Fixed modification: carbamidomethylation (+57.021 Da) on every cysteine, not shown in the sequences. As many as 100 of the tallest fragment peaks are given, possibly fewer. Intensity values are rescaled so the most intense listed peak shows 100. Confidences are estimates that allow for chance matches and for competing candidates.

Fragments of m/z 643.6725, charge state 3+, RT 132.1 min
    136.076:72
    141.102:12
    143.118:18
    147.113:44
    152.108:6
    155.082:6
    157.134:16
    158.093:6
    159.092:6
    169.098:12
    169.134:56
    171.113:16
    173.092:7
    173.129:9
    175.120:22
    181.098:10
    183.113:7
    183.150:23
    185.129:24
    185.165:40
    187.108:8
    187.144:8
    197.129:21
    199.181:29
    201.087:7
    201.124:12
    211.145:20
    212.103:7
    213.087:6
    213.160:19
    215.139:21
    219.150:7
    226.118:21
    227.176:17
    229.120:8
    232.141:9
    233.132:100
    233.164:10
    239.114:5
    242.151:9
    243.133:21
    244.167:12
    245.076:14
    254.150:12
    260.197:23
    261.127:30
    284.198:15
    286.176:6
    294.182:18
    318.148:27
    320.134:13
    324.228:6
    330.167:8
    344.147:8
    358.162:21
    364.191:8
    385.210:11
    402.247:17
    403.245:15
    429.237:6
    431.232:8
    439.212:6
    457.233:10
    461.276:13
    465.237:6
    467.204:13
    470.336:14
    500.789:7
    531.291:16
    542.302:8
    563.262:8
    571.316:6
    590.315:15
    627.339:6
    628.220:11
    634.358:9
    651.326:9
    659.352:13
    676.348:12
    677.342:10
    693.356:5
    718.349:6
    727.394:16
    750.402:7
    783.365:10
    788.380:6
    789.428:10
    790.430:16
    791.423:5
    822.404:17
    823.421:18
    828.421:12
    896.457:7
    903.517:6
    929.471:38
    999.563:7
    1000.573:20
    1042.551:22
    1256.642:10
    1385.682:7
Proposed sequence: M[Oxidation]IGLLEDVITTHESNIK (0.99)
Elemental formula: C83H141N21O29S
Calculated mass: 1927.9925 Da
Share of listed intensity explained: 32%
From protein: CHK kinase-like domain-containing protein (CELE_F58B4.5, Q20974)
Species: Caenorhabditis elegans
Neutral mass: 1927.996 Da
Assigned peaks: 147.113 y1, 197.129 b2-CH4SO, 233.132 a2, 254.150 b3-CH4SO, 260.197 y2, 261.127 b2, 284.198 internal-IGL, 318.148 b3, 344.147 internal-EDV, 358.162 internal-LED, 364.191 y6++, 429.237 internal-DVIT, 431.232 b4, 457.233 internal-LEDV, 461.276 y4, 465.237 y8++, 571.316 y10++, 590.315 y5, 693.356 y12++, 788.380 b7, 828.421 y7, 929.471 y8, 1042.551 y9, 1256.642 y11, 1385.682 y12

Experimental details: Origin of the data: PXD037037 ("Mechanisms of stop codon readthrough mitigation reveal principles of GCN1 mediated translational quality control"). The study's record names Caenorhabditis elegans and Homo sapiens. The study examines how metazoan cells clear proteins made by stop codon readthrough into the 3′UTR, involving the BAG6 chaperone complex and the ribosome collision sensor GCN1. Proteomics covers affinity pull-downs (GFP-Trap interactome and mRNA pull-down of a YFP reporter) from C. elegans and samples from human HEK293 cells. The peptides result from digestion with trypsin. Note that the data were acquired on Q Exactive HF with HCD fragmentation.